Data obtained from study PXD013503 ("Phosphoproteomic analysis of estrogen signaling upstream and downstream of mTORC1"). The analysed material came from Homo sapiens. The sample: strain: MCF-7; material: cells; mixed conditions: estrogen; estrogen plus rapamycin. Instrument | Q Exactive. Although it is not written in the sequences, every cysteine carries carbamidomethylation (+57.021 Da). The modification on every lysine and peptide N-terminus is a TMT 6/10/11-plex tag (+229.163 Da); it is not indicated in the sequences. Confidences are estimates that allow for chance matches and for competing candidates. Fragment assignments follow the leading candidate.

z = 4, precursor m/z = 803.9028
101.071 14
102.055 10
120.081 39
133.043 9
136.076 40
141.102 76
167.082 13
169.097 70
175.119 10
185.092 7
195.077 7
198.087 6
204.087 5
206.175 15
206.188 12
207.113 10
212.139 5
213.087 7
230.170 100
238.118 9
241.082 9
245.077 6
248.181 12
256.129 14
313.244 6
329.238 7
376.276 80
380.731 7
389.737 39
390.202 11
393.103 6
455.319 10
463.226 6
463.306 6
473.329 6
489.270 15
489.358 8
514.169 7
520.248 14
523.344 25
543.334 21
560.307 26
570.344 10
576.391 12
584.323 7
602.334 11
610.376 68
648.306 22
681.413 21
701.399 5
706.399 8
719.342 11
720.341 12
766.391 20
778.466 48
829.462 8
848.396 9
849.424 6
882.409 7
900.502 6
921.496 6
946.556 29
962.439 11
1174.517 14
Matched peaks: 101.07 Imm-Q | 120.08 Imm-F | 133.04 Imm-C(cam) | 141.10 int(PA-CO) | 167.08 int(PS-H2O) | 169.10 int(PA) | 185.09 int(PS) | 213.09 int(PD) | 230.17 intact tag | 238.12 int(PAS-H2O) | 256.13 int(PAS) | 376.28 y1 | 380.73 y5-H2O++ | 389.74 y5++ | 390.20 b1 | 455.32 int(KP) | 489.27 b2 | 523.34 y2 | 560.31 b3 | 570.34 int(PDK) | 610.38 y3 | 681.41 y4 | 720.34 b4 | 766.39 b9++ | 778.47 y5 | 848.40 b5 | 849.42 b11-H3PO4++ | 946.56 y7 | 962.44 b6 | 1174.52 b8
Candidate sequences:
- CVACQNPDKPS(+79.97)PSTSVPAPASFK (75%)
- CVACQNPDKPSPS(+79.97)TSVPAPASFK (5%)
- CVACQNPDKPSPSTS(+79.97)VPAPASFK (5%)
Same sequence; the site is what is uncertain.
Protein match: E3 SUMO-protein ligase RanBP2 (RANBP2, P49792); Residues: 1563-1585; Organism: Homo sapiens; Measured neutral mass: 3211.582 Da